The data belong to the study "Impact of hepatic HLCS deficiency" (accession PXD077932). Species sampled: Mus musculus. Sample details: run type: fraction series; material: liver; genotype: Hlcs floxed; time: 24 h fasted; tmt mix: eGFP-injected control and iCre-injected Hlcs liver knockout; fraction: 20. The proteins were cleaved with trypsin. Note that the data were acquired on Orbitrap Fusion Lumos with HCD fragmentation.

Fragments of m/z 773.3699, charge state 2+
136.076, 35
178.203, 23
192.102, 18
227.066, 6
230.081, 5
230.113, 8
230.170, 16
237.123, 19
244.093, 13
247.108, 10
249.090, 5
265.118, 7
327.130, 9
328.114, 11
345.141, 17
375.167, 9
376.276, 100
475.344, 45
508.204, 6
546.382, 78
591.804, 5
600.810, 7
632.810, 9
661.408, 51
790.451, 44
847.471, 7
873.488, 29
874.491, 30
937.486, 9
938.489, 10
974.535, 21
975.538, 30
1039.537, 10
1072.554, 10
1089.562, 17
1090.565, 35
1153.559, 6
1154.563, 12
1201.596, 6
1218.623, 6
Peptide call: YTQDTM(+15.99)EDAVK(+229.16) (0.99)
Molecular formula: C62[13C]4H105N14[15N]O25S
Precursor mass error: +1.4 ppm
Intensity explained: 73%
Measured neutral mass: 1544.725 Da
Annotation: imm. Y (136.076), internal TQ (230.113), intact tag (230.170), a2 (237.123), internal QD (244.093), b2-H2O (247.108), internal TM(+15.99) (249.090), b2 (265.118), internal TQD-H2O (327.130), internal TQD (345.141), b3-H2O (375.167), y1 (376.276), y2 (475.344), b4 (508.204), y3 (546.382), y4 (661.408), y5 (790.451), y6-CH4SO (873.488), y6-CH4SO M+1 (874.491), y6 (937.486), y7-CH4SO (974.535), y8-CH4SO (1089.562), y8 (1153.559)